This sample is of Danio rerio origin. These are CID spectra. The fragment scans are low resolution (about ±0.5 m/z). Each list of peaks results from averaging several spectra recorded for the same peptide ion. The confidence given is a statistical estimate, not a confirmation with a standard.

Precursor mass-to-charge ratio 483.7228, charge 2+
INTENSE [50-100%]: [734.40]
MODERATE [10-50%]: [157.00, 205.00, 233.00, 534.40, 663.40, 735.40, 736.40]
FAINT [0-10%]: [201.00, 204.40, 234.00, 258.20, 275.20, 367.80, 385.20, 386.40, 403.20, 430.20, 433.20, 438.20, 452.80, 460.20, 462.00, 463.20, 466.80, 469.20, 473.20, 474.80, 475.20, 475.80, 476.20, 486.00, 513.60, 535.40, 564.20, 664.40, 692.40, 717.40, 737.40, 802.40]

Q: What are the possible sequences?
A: TMAEMQQK (near certain)

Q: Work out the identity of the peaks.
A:
- 205.00: a2
- 233.00: b2
- 258.20: y2-NH3
- 275.20: y2
- 367.80: y6 2+
- 385.20: y3-H2O
- 403.20: y3
- 433.20: b4
- 474.80: precursor-H2O 2+
- 534.40: y4
- 535.40: y4 iso1
- 564.20: b5
- 663.40: y5
- 692.40: b6
- 717.40: y6-NH3
- 734.40: y6
- 735.40: y6 iso1
- 802.40: b7-H2O